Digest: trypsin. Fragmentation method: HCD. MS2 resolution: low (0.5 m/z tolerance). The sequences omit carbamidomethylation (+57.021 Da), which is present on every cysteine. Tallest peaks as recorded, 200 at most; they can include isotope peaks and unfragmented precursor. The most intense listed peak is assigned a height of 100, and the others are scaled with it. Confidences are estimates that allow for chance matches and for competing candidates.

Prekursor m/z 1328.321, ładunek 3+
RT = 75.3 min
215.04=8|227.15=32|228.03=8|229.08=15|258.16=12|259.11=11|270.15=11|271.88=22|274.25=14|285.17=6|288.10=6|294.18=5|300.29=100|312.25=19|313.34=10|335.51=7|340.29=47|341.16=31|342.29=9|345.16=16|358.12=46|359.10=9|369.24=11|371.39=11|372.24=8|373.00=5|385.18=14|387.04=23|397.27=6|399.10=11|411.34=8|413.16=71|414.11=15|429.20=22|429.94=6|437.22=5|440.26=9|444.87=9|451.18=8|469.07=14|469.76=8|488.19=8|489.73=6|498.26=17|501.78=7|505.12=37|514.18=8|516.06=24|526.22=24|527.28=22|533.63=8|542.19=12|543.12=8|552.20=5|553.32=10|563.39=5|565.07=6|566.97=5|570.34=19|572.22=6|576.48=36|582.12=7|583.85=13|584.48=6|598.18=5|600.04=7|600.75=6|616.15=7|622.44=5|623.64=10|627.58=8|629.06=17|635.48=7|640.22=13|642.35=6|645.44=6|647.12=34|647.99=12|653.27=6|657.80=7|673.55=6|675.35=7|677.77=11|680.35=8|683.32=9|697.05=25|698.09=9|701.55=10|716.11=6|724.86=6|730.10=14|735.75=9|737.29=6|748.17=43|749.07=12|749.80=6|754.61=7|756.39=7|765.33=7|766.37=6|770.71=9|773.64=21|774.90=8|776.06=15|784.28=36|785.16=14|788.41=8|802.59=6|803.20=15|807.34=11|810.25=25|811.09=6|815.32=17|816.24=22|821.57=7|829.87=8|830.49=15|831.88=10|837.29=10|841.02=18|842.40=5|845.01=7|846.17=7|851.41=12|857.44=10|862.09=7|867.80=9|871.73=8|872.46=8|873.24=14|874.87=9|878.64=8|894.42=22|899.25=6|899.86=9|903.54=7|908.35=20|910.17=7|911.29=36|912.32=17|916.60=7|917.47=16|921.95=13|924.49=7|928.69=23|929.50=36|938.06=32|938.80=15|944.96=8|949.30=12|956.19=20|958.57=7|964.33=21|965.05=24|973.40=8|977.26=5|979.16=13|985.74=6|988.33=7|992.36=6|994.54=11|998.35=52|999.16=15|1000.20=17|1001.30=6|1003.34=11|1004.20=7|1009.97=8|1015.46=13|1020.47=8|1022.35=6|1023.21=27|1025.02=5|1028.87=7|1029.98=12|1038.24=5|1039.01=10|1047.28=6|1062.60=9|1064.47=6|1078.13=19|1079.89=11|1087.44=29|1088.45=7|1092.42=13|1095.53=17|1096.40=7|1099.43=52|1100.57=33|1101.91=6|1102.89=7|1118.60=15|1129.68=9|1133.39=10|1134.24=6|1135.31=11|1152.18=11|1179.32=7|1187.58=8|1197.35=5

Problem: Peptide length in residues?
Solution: A total of 36 residues.

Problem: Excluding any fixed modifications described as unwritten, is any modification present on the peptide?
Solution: No modification to report.

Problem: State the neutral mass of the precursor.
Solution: That works out to 3981.941 Da: (m/z − 1.00728) × 3.

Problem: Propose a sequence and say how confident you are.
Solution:
1. DAIIINGINYYSHAIESAVEELPEIETSYTAACAVR: almost certain, 99%

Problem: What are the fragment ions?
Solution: y3+ at 345.16; b4+ at 413.16; b4+ isotope at 414.11; y4+ at 505.12; b5+ at 526.22; b6+ at 640.22; y6+ at 647.12; y6+ isotope at 647.99; y7+ at 748.17; y7+ isotope at 749.07; y14++ at 784.28; b8+ at 810.25; b8+ isotope at 811.09; y8+ at 911.29; y8+ isotope at 912.32; b9+ at 924.49; b17++ at 938.06; b18++ at 973.40; y9+ at 998.35; y9+ isotope at 999.16; b10+ or b20++ at 1087.44; y10+ at 1099.43; y10+ isotope at 1100.57; b21++ at 1152.18

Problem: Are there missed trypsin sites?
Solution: Zero missed sites.

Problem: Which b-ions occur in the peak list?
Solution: b4, b5, b6, b8, b9, b17, b18 and b21.

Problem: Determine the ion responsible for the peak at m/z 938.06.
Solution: m/z 938.06 corresponds to b17++, i.e. the first 17 residues (DAIIINGINYYSHAIES), charge 2+.